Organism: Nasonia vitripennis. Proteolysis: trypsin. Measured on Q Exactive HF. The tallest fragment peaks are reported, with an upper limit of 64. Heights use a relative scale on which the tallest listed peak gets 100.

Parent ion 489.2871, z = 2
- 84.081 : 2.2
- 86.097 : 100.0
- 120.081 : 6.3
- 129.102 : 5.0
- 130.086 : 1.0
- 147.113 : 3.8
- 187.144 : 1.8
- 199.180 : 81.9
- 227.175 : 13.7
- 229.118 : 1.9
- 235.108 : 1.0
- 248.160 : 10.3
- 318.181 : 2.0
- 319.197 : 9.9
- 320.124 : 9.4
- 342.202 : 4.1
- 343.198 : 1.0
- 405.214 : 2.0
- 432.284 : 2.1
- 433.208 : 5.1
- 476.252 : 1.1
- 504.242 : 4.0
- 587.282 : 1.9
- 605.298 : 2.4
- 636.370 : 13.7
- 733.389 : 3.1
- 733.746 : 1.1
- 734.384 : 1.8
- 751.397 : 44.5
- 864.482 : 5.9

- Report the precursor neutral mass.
  By the relation M = (m/z − 1.00728) × 2, M is 976.560 Da.

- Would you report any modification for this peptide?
  None to report.

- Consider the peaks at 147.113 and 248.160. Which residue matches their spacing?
  For a gap of 101.047, the match is threonine (T), with residue mass 101.048.

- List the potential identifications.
  LIDFGLATK
Est. probability: 99%
Runners-up: none

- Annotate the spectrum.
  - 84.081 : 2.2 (imm. K-NH3)
- 86.097 : 100.0 (imm. L/I)
- 120.081 : 6.3 (imm. F)
- 129.102 : 5.0 (y1-H2O)
- 130.086 : 1.0 (y1-NH3)
- 147.113 : 3.8 (y1)
- 187.144 : 1.8 (unknown)
- 199.180 : 81.9 (a2)
- 227.175 : 13.7 (b2)
- 229.118 : 1.9 (internal ID)
- 235.108 : 1.0 (unknown)
- 248.160 : 10.3 (y2)
- 318.181 : 2.0 (internal FGL)
- 319.197 : 9.9 (y3)
- 320.124 : 9.4 (internal DFG)
- 342.202 : 4.1 (b3)
- 343.198 : 1.0 (internal GLAT)
- 405.214 : 2.0 (unknown)
- 432.284 : 2.1 (y4)
- 433.208 : 5.1 (internal IDFG)
- 476.252 : 1.1 (unknown)
- 504.242 : 4.0 (unknown)
- 587.282 : 1.9 (unknown)
- 605.298 : 2.4 (unknown)
- 636.370 : 13.7 (y6)
- 733.389 : 3.1 (y7-H2O)
- 733.746 : 1.1 (unknown)
- 734.384 : 1.8 (unknown)
- 751.397 : 44.5 (y7)
- 864.482 : 5.9 (y8)

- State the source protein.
  non-specific serine/threonine protein kinase (A0A7M7T6N7), residues 8595 to 8603 (other genes whose proteins hold it: 9).